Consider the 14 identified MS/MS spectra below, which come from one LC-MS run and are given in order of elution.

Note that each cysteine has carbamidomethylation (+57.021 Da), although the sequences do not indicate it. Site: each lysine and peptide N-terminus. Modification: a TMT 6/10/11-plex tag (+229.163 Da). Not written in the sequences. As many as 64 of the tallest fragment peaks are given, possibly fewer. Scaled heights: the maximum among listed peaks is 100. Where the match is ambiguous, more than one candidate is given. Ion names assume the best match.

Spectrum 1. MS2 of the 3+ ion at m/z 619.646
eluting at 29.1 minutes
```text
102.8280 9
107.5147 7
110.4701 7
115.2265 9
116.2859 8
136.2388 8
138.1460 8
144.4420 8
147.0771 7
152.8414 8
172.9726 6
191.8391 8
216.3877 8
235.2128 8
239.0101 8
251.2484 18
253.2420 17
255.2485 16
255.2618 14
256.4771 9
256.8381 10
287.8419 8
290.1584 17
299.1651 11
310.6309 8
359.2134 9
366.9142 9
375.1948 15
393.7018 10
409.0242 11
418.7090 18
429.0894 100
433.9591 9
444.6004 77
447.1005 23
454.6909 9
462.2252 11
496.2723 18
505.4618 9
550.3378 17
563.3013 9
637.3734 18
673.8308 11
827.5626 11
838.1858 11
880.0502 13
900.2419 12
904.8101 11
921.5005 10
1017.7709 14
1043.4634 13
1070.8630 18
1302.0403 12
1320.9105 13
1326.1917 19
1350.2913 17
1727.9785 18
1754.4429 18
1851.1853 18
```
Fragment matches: y_3 = 550.34 | y_4 = 637.37 | b_1 = 359.21 | b_2 = 496.27 | b_3(2+) = 299.17 | b_3-H2O(2+) = 290.16
Leading candidate: EHTTSSSSSSSSSK
Match confidence: fairly confident

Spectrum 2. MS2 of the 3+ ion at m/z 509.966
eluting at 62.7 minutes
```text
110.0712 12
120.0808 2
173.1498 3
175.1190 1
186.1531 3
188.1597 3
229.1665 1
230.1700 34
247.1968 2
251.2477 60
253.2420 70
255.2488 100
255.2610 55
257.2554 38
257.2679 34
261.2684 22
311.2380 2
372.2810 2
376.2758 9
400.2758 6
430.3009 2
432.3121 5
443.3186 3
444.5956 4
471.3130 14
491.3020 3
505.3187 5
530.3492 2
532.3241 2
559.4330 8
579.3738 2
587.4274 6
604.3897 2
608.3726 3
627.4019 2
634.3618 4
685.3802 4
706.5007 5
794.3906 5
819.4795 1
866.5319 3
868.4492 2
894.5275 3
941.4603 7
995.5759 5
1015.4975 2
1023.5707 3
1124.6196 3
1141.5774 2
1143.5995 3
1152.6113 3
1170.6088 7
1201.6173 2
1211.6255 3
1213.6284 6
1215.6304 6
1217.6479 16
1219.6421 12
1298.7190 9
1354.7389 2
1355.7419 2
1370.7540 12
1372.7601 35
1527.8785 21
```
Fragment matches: y_1 = 376.28 | y_2 = 491.30 | y_3 = 604.39 | y_6 = 819.48 | b_2 = 400.28 | b_3 = 471.31 | b_4 = 608.37 | b_10 = 1152.61 | a_2 = 372.28 | a_3 = 443.32 | a_10 = 1124.62 | H immonium = 110.07 | cleaved tag = 230.17
Leading candidate: GLAHTGGTLDK
Match confidence: fairly confident

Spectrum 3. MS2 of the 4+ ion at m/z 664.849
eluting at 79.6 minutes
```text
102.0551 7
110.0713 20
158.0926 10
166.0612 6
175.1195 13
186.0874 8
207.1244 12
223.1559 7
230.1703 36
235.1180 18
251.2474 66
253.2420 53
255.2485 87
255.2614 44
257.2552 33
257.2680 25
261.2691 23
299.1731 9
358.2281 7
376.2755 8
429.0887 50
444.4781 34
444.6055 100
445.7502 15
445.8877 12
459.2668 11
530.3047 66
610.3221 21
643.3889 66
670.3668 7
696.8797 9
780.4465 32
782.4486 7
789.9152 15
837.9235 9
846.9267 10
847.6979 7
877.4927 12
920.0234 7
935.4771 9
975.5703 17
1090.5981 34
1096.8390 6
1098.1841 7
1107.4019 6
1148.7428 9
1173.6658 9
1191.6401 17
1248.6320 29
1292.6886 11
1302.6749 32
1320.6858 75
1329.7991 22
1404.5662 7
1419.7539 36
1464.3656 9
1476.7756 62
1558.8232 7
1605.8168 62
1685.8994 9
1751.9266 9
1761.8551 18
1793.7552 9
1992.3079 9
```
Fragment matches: y_1 = 175.12 | y_4 = 459.27 | y_5 = 530.30 | y_6 = 643.39 | y_7 = 780.45 | y_8 = 877.49 | b_1 = 358.23 | b_4 = 975.57 | b_5 = 1090.60 | b_6(2+) = 610.32 | b_7 = 1320.69 | b_8 = 1419.75 | b_9 = 1476.78 | b_10 = 1605.82 | b_11(2+) = 846.93 | y_1-NH3 = 158.09 | b_7-H2O = 1302.67 | b_11-H2O(2+) = 837.92 | a_7 = 1292.69 | int(AN) = 186.09 | int(PH-CO) = 207.12 | int(PH) = 235.12 | int(IAN) = 299.17 | E immonium = 102.06 | H immonium = 110.07 | cleaved tag = 230.17
Leading candidate: QMEKDETVGESSPHIANIGR
Match confidence: confident

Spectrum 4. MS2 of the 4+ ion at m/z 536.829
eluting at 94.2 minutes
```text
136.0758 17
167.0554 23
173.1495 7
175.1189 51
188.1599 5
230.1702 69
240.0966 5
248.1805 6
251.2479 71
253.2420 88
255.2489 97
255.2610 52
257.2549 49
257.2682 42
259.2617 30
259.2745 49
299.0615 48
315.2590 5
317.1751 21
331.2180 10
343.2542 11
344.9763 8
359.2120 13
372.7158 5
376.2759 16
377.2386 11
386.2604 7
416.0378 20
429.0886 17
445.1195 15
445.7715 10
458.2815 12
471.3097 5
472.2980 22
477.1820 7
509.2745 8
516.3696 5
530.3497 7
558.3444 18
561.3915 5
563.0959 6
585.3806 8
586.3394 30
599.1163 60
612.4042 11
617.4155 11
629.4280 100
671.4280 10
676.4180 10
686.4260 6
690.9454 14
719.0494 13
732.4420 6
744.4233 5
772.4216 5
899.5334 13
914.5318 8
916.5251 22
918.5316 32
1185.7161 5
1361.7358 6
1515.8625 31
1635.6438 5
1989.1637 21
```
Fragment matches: y_1 = 175.12 | y_3 = 629.43 | b_1 = 359.21 | b_2 = 472.30 | b_3 = 585.38 | b_4 = 686.43 | b_6 = 914.53 | b_9 = 1515.86 | y_3-NH3 = 612.40 | a_1 = 331.22 | cleaved tag = 230.17
Leading candidate: ELLTLDEKDPKR
Match confidence: confident

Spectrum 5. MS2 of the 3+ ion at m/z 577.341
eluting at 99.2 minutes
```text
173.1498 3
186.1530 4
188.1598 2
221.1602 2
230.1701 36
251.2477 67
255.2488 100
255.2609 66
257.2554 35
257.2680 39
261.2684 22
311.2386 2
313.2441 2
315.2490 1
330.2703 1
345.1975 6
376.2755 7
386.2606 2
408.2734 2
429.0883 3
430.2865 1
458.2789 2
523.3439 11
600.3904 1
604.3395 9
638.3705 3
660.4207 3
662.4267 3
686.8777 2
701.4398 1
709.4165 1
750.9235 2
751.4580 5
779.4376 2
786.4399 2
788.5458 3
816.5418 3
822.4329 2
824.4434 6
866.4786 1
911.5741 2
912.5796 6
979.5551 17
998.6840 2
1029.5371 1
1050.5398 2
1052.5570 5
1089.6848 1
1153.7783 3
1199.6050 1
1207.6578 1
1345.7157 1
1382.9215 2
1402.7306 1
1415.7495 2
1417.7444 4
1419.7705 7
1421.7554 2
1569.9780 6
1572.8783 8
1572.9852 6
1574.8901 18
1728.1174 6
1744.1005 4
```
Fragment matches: y_1 = 376.28 | y_2 = 523.34 | y_3 = 638.37 | y_4 = 751.46 | y_5 = 866.48 | y_6 = 1029.54 | b_5 = 979.56 | b_7 = 1207.66 | b_7(2+) = 604.34 | cleaved tag = 230.17
Leading candidate: GGKYDLDFK
Match confidence: fairly confident

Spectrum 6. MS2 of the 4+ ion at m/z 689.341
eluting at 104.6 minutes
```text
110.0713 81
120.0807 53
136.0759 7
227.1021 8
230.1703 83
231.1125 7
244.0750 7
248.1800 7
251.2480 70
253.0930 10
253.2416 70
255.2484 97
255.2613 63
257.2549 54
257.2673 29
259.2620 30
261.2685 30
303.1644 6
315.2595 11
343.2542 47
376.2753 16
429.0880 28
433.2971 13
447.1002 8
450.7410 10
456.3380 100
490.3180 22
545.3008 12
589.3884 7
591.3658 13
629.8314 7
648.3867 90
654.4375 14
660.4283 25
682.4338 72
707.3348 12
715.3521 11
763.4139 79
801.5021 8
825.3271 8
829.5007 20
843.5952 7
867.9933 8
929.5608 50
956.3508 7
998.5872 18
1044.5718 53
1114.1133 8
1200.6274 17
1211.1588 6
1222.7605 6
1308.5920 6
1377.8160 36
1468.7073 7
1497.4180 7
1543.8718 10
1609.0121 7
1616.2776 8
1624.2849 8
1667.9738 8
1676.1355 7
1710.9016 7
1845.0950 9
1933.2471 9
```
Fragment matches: y_1 = 376.28 | y_2 = 433.30 | y_3 = 490.32 | y_4 = 591.37 | y_5 = 648.39 | b_1 = 343.25 | b_2 = 456.34 | b_4 = 682.43 | b_5 = 829.50 | b_8-CH4SO = 1200.63 | a_1 = 315.26 | a_4 = 654.44 | a_5 = 801.50 | H immonium = 110.07 | F immonium = 120.08 | cleaved tag = 230.17
Leading candidate: IIPEFM[Oxidation]CQGGDFTNHNGTGGK
Match confidence: fairly confident

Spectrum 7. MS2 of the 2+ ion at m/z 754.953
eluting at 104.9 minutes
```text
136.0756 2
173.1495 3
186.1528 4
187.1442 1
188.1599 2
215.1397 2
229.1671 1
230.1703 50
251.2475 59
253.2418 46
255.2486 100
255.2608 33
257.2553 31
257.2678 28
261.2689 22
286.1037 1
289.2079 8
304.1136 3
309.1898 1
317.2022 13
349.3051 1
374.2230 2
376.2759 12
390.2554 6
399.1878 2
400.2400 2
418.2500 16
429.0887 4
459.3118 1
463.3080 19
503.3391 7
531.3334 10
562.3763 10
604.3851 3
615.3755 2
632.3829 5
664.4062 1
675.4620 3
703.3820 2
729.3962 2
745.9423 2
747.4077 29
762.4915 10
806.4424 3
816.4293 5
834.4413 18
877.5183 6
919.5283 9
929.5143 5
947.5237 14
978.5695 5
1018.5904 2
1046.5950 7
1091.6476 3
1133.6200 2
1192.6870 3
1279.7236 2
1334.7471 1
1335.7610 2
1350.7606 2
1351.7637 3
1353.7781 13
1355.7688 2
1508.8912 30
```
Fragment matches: y_1 = 376.28 | y_2 = 463.31 | y_3 = 562.38 | y_4 = 675.46 | y_5 = 762.49 | y_6 = 877.52 | y_7 = 978.57 | y_8 = 1091.65 | b_1 = 317.20 | b_2 = 418.25 | b_3 = 531.33 | b_4 = 632.38 | b_5 = 747.41 | b_6 = 834.44 | b_7 = 947.52 | b_8 = 1046.60 | b_9 = 1133.62 | b_2-H2O = 400.24 | b_5-H2O = 729.40 | b_6-H2O = 816.43 | b_7-H2O = 929.51 | a_1 = 289.21 | a_2 = 390.26 | a_3 = 503.34 | a_4 = 604.39 | a_6 = 806.44 | a_7 = 919.53 | precursor-H2O(2+) = 745.94 | precursor = 1508.89 | int(TDS-H2O) = 286.10 | int(TDS) = 304.11 | cleaved tag = 230.17
Leading candidate: STLTDSLVSK
Match confidence: confident

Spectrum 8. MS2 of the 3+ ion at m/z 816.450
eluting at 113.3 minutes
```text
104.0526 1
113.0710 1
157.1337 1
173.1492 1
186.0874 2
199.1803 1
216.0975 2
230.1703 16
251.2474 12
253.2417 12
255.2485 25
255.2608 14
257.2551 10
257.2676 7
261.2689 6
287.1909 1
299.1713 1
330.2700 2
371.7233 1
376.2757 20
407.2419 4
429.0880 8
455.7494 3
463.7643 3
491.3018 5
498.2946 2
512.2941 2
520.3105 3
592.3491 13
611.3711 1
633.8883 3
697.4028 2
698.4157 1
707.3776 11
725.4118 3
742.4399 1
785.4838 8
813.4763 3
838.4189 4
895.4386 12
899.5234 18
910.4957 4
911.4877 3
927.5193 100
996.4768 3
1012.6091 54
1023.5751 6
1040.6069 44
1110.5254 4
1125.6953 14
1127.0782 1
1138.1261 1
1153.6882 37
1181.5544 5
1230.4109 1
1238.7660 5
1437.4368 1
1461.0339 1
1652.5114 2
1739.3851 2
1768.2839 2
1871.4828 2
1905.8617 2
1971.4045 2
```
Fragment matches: y_1 = 376.28 | y_2 = 491.30 | y_3 = 592.35 | y_4 = 707.38 | y_5 = 838.42 | y_6 = 895.44 | y_7 = 996.48 | y_8 = 1110.53 | y_9 = 1181.55 | b_4 = 742.44 | b_4(2+) = 371.72 | b_5 = 813.48 | b_5(2+) = 407.24 | b_6 = 927.52 | b_7 = 1040.61 | b_8 = 1153.69 | b_9(2+) = 633.89 | b_3-NH3 = 611.37 | b_4-NH3 = 725.41 | b_6-NH3 = 910.50 | b_6-NH3(2+) = 455.75 | b_7-NH3 = 1023.58 | b_7-NH3(2+) = 512.29 | a_5 = 785.48 | a_6 = 899.52 | a_7 = 1012.61 | a_8 = 1125.70 | int(NA) = 186.09 | int(NT) = 216.10 | int(ANI) = 299.17 | M immonium = 104.05 | cleaved tag = 230.17
Leading candidate: RLENANILIANTGMDTDK
Match confidence: confident

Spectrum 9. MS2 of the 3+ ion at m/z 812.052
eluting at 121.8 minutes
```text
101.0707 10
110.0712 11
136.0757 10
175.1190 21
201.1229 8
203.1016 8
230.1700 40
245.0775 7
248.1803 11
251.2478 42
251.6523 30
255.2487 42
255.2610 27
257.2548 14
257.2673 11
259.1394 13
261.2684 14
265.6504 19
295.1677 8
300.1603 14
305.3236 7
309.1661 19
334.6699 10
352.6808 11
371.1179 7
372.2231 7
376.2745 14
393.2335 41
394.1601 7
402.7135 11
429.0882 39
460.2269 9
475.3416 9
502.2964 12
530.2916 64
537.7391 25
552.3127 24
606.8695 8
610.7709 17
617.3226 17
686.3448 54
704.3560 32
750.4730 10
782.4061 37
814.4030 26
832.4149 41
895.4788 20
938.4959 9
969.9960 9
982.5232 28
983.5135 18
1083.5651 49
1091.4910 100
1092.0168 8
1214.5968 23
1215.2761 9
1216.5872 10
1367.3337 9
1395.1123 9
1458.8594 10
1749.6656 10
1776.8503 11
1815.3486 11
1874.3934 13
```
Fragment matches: y_1 = 175.12 | y_4 = 552.31 | y_6 = 782.41 | y_7 = 895.48 | y_8 = 982.52 | y_9 = 1083.57 | y_10 = 1214.60 | b_1 = 393.23 | b_2 = 530.29 | b_2(2+) = 265.65 | b_3 = 617.32 | b_3(2+) = 309.17 | b_4 = 704.36 | b_4(2+) = 352.68 | b_5 = 832.41 | b_6(2+) = 460.23 | b_8 = 1091.49 | b_9(2+) = 610.77 | y_2-NH3 = 259.14 | y_3-NH3 = 372.22 | b_3-H2O(2+) = 300.16 | b_4-H2O = 686.34 | b_5-H2O = 814.40 | b_8-NH3(2+) = 537.74 | a_2 = 502.30 | int(SL) = 201.12 | int(DE) = 245.08 | int(TEY) = 394.16 | Q immonium = 101.07 | H immonium = 110.07 | Y immonium = 136.08 | cleaved tag = 230.17
Leading candidate: YHSSQSGDEMTSLTEYLTR
Match confidence: confident

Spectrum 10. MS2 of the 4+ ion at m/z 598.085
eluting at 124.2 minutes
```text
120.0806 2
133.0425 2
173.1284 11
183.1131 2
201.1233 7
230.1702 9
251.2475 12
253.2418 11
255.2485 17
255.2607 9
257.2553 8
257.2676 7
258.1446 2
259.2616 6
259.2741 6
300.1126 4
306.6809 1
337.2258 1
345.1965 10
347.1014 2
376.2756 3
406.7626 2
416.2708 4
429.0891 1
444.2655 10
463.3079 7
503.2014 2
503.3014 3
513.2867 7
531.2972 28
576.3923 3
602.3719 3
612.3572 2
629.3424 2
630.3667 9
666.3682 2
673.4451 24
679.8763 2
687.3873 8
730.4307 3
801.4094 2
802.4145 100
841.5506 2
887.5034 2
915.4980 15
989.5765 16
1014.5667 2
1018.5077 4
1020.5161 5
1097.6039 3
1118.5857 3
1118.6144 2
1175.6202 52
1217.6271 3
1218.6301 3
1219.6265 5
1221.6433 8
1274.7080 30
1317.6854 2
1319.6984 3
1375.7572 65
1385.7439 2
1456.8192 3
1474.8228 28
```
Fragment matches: y_1 = 376.28 | y_2 = 463.31 | y_3 = 576.39 | y_4 = 673.45 | y_4(2+) = 337.23 | y_6 = 989.58 | y_7 = 1118.61 | y_9 = 1274.71 | y_10 = 1375.76 | y_11 = 1474.82 | b_1 = 345.20 | b_2 = 444.27 | b_3 = 531.30 | b_4 = 630.37 | b_5 = 687.39 | b_6 = 802.41 | b_7 = 915.50 | b_8 = 1014.57 | y_5-NH3(2+) = 406.76 | y_9-NH3(2+) = 629.34 | y_11-H2O = 1456.82 | b_3-H2O = 513.29 | b_4-H2O = 612.36 | b_9-H2O = 1097.60 | a_2 = 416.27 | a_3 = 503.30 | a_4 = 602.37 | a_7 = 887.50 | int(VT-CO) = 173.13 | int(VT-H2O) = 183.11 | int(VT) = 201.12 | int(TVG) = 258.14 | int(GEC) = 347.10 | int(GECR) = 503.20 | C(cam) immonium = 133.04 | cleaved tag = 230.17
Leading candidate: DVSVGDIVTVGECRPLSK
Match confidence: confident

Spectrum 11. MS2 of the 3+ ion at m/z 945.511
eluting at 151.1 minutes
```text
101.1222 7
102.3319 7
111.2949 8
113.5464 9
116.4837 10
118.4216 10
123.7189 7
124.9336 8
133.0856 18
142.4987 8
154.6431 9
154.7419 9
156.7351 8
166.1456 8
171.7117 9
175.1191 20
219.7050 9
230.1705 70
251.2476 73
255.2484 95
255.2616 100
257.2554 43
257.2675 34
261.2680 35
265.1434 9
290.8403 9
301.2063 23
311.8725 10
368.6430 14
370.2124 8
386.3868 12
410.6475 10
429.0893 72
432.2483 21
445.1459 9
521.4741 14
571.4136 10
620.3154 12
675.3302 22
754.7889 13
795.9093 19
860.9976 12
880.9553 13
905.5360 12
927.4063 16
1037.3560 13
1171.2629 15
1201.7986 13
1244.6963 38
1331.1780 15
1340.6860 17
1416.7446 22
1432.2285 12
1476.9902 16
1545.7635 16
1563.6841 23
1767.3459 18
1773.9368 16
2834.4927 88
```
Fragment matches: y_1 = 175.12 | y_6 = 620.32 | y_12 = 1244.70 | y_14 = 1416.74 | b_1 = 301.21 | b_2 = 432.25 | b_4 = 675.33 | b_11(2+) = 795.91 | b_13(2+) = 880.96 | precursor = 2834.49 | cleaved tag = 230.17
Leading candidate: AMQDAEVSKGDIGEVLLVGGMTR
Match confidence: fairly confident

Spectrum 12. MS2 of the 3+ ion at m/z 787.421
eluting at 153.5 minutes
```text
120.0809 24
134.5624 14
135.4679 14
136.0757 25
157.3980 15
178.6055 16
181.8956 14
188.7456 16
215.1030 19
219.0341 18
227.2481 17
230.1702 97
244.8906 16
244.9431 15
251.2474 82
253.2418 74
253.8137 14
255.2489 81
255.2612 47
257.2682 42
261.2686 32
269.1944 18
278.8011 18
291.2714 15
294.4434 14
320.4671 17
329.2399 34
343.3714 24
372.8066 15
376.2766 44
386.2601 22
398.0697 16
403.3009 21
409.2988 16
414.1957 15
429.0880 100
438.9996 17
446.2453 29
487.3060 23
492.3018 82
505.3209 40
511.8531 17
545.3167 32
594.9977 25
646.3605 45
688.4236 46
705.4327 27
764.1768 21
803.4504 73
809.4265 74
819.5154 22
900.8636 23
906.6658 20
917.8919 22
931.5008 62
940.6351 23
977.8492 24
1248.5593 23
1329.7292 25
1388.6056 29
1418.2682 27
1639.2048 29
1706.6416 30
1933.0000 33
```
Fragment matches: y_1 = 376.28 | y_2 = 505.32 | y_4 = 705.43 | b_2 = 446.25 | b_3 = 545.32 | b_4 = 646.36 | b_5 = 809.43 | y_2-H2O = 487.31 | F immonium = 120.08 | Y immonium = 136.08 | cleaved tag = 230.17
Leading candidate: TDVTYPAGFM[Oxidation]DVISIEK
Match confidence: fairly confident

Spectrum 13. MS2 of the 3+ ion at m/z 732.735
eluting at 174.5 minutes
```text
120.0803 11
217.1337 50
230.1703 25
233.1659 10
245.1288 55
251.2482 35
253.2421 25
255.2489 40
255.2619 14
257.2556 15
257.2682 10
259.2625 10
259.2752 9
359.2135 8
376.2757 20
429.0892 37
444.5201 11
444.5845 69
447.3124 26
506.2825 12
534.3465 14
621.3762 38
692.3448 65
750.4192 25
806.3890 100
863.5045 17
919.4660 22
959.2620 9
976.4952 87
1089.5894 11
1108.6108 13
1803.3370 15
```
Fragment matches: y_1 = 376.28 | y_2 = 447.31 | y_3 = 534.35 | y_4 = 621.38 | y_5 = 750.42 | y_6 = 863.50 | b_1 = 359.21 | b_2 = 506.28 | b_4 = 692.34 | b_5 = 806.39 | b_6 = 919.47 | b_7 = 976.50 | b_8 = 1089.59 | int(PF-CO) = 217.13 | int(PF) = 245.13 | F immonium = 120.08 | cleaved tag = 230.17
Leading candidate: EFADNLGIPFLESSAK
Match confidence: confident

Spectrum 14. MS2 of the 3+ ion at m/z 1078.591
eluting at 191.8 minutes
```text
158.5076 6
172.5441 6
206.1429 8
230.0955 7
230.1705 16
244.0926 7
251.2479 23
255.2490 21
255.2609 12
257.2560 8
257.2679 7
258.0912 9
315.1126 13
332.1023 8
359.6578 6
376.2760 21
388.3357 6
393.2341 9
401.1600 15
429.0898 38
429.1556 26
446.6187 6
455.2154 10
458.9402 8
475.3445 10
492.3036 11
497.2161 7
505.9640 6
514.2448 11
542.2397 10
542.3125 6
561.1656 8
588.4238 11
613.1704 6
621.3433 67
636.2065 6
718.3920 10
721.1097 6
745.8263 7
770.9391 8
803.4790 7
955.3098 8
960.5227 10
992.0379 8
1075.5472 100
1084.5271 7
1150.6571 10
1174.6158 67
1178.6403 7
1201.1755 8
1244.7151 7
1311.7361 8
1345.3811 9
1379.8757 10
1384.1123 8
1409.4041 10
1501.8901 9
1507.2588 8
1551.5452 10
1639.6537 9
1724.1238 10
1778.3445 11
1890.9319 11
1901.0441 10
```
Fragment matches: y_1 = 376.28 | y_2 = 475.34 | y_3 = 588.42 | y_8 = 1150.66 | b_1 = 393.23 | b_2 = 492.30 | b_3 = 621.34 | b_4 = 718.39 | b_6 = 960.52 | b_7 = 1075.55 | b_8 = 1174.62 | y_12-NH3 = 1501.89 | int(PCG) = 315.11 | int(CGN) = 332.10 | int(PCGN) = 429.16 | int(PIED) = 455.22 | int(PCGNI) = 542.24 | cleaved tag = 230.17
Leading candidate: YVEPIEDVPCGNIVGLVGVDQYLVK
Match confidence: fairly confident

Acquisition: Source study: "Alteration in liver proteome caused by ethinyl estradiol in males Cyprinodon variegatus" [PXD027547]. This one is from Cyprinodon variegatus. Protease for the digest: trypsin. MS instrument: LTQ Orbitrap Elite.